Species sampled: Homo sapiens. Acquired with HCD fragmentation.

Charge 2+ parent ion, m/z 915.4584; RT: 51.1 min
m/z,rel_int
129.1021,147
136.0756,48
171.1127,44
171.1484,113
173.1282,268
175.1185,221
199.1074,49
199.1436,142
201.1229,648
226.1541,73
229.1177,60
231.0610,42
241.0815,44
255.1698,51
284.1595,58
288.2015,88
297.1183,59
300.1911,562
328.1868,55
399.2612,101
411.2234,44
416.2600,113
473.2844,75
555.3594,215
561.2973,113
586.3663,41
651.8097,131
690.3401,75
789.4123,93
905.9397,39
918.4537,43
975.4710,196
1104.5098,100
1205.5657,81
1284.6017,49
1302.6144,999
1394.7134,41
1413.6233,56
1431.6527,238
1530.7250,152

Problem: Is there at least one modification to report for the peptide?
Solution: Nope.

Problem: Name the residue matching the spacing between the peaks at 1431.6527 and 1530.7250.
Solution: gap=99.0723; residue=valine (V); residue mass=99.0684

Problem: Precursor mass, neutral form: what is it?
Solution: Applying (m/z − 1.00728) × 2 yields 1828.902 Da.

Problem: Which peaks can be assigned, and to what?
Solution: 175.1185 y(1) +R, 288.2015 y(2) +L, 561.2973 y(5) +SGE, 690.3401 y(6) +E, 789.4123 y(7) +V, 918.4537 y(8) +E, 975.4710 y(9) +G, 1104.5098 y(10) +E, 1205.5657 y(11) +T, 1302.6144 y(12) +P, 651.8097 y(12)^2, 1431.6527 y(13) +E, 1530.7250 y(14) +V, 201.1229 b(2) +SI, 300.1911 b(3) +V, 399.2612 b(4) +V, 1284.6017 y(12)-H2O, 173.1282 a(2), 171.1127 int(PT-CO), 171.1484 int(VV-CO), 199.1074 int(PT), 199.1436 int(VV), 229.1177 int(VE), 328.1868 int(VVE)

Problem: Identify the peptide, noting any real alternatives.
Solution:
1. SIVVEPTEGEVESGELR - very strong

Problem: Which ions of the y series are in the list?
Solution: y1, y2, y5, y6, y7, y8, y9, y10, y11, y12, y13 and y14.

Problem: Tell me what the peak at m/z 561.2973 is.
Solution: Assignment for m/z 561.2973: y(5), i.e. the last 5 residues (SGELR), charge 1+.

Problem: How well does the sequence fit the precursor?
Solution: With a calculated m/z of 915.4600, the error comes to -1.7 ppm.

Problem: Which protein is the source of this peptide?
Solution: Protein LBH (LBH, Q53QV2), residues 63 to 79.